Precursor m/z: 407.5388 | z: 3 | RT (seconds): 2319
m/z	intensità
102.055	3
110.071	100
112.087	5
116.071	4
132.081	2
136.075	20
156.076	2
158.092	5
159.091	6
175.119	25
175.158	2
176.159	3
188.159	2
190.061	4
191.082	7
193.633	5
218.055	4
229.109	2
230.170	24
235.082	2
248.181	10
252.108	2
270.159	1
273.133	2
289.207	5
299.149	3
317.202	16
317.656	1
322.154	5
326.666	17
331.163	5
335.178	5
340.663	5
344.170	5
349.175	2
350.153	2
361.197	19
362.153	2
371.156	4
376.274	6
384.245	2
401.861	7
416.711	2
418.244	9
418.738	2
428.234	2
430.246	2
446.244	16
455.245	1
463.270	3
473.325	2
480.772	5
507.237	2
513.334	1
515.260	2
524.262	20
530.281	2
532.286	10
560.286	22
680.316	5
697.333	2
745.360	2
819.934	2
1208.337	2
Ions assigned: 175.12 -> y1, 361.20 -> y2, 524.26 -> y3, 331.16 -> y4(2+), 317.20 -> b1, 446.24 -> b2, 560.29 -> b3, 349.18 -> b4(2+), 158.09 -> y1-NH3, 344.17 -> y2-NH3, 507.24 -> y3-NH3, 428.23 -> b2-H2O, 680.32 -> b4-NH3, 340.66 -> b4-NH3(2+), 289.21 -> a1, 418.24 -> a2, 532.29 -> a3, 401.86 -> prec-NH3(3+), 252.11 -> internal NH, 102.06 -> immonium E, 110.07 -> immonium H, 112.09 -> immonium R-NH3, 136.08 -> immonium Y, 159.09 -> immonium W, 230.17 -> tag ion
Putative peptide: (+229.16)-SENHYWR [0.99]
PTMs: a TMT 6/10/11-plex tag on the N-terminus
Molecular formula: C52[13C]4H78N15[15N]O15
Monoisotopic mass: 1219.5937 Da
Precursor error: +0.7 ppm
Protein: Hemopexin (HPX, Q3SZV7)
Organism: Bos taurus
Measured neutral mass: 1219.595 Da
Termini: one end was not made by the enzyme
Order not fixed by the main ion series: none

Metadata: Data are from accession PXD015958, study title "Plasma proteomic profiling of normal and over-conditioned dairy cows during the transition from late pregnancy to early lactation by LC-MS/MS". This one is from Bos taurus. The sample: strain: Holstein; material: blood plasma. Enzyme: trypsin. Spectrometer: Q Exactive Plus.